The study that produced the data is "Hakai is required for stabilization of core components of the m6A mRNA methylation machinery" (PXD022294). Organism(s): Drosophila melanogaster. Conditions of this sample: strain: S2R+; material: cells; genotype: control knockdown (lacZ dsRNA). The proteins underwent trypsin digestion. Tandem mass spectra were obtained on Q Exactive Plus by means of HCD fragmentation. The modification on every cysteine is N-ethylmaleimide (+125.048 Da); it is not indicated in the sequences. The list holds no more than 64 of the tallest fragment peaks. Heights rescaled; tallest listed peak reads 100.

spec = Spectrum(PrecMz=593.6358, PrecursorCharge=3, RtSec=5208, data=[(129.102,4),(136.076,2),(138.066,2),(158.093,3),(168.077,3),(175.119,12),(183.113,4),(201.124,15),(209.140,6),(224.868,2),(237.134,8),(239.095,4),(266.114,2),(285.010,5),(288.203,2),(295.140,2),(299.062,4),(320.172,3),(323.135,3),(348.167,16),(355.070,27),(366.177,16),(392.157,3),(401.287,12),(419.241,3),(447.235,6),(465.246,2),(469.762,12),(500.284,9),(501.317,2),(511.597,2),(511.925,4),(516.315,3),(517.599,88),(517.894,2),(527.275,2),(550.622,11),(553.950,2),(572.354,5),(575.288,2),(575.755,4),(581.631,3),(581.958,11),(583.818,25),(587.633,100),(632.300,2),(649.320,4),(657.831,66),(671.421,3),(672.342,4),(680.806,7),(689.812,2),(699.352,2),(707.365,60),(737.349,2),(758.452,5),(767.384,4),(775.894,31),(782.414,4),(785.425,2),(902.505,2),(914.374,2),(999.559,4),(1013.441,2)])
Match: EVHVFNDRHEDLIR
Confidence: 0.99
PTMs: none
Calculated monoisotopic mass: 1777.8860 Da
Share of listed intensity explained: 75%
Backbone bonds with an ion: 11 of 13
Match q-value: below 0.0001
From protein: HMG-coA reductase degradation 3, isoform A (Hrd3, Q9V415)
Residues: 561-574
Organism: Drosophila melanogaster
Residues whose order the peaks leave open: F5-N6, H9-E10
Fragment annotation: 175.119: y1, 288.203: y2, 401.287: y3, 516.315: y4, 782.414: y6, 469.762: y7++, 527.275: y8++, 657.831: y10++, 707.365: y11++, 775.894: y12++, 517.599: y12+++, 550.622: y13+++, 366.177: b3, 465.246: b4, 632.300: b10++, 689.812: b11++, 158.093: y1-NH3, 575.288: y9-H2O++, 649.320: y10-NH3++, 767.384: y12-NH3++, 348.167: b3-H2O, 447.235: b4-H2O, 680.806: b11-H2O++, 737.349: b12-H2O++, 201.124: a2, 587.633: parent-H2O+++, 209.140: internal VH-CO, 237.134: internal VH